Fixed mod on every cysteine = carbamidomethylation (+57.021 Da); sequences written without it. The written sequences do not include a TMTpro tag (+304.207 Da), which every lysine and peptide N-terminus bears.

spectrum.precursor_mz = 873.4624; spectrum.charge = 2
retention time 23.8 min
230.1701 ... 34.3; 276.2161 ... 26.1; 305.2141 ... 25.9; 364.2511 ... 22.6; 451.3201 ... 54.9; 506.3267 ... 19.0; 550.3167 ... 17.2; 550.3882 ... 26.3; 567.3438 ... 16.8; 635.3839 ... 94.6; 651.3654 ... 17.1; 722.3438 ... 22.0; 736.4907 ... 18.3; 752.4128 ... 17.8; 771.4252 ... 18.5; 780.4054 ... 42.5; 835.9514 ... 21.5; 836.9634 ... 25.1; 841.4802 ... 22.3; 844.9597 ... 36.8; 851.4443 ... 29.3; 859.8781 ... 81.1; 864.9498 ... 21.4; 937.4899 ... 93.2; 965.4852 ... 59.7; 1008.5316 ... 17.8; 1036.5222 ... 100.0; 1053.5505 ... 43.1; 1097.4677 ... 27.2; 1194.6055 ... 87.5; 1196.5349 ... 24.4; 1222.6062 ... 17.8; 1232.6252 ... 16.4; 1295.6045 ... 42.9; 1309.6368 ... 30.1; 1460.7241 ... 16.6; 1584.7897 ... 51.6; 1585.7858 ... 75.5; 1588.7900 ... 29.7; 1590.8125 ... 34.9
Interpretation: CEQCQSVVK
Match confidence: very strong, 99%
Other possibilities: none
Mods: only the fixed ones
Chemical formula: C60[13C]14H126N16[15N]4O23S2
Mass error: +0.3 ppm
Share of listed intensity explained: 18%
Bond coverage: 5 of 8
Protein: NAD-dependent protein deacetylase sirtuin-2 (Sirt2, Q8VDQ8)
Residues: 221-229
Order not fixed by the main ion series: C1-Q3, C4-Q5
Peak assignments:
230.1701 ... 34.3 ?; 276.2161 ... 26.1 ?; 305.2141 ... 25.9 intact tag; 364.2511 ... 22.6 ?; 451.3201 ... 54.9 y_1; 506.3267 ... 19.0 ?; 550.3167 ... 17.2 ?; 550.3882 ... 26.3 y_2; 567.3438 ... 16.8 ?; 635.3839 ... 94.6 ?; 651.3654 ... 17.1 ?; 722.3438 ... 22.0 b_3; 736.4907 ... 18.3 y_4; 752.4128 ... 17.8 ?; 771.4252 ... 18.5 ?; 780.4054 ... 42.5 ?; 835.9514 ... 21.5 ?; 836.9634 ... 25.1 ?; 841.4802 ... 22.3 ?; 844.9597 ... 36.8 ?; 851.4443 ... 29.3 ?; 859.8781 ... 81.1 ?; 864.9498 ... 21.4 precursor-NH3²⁺; 937.4899 ... 93.2 ?; 965.4852 ... 59.7 ?; 1008.5316 ... 17.8 ?; 1036.5222 ... 100.0 ?; 1053.5505 ... 43.1 ?; 1097.4677 ... 27.2 b_6; 1194.6055 ... 87.5 ?; 1196.5349 ... 24.4 b_7; 1222.6062 ... 17.8 ?; 1232.6252 ... 16.4 ?; 1295.6045 ... 42.9 b_8; 1309.6368 ... 30.1 ?; 1460.7241 ... 16.6 ?; 1584.7897 ... 51.6 ?; 1585.7858 ... 75.5 ?; 1588.7900 ... 29.7 ?; 1590.8125 ... 34.9 ?

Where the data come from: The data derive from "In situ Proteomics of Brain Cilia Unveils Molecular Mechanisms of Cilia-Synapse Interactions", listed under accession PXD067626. Species of origin: Mus musculus. Conditions of this sample: extract: streptavidin-enriched biotinylated proteins; fraction: fraction 4. The proteins were cleaved with trypsin. Fragmentation type: HCD.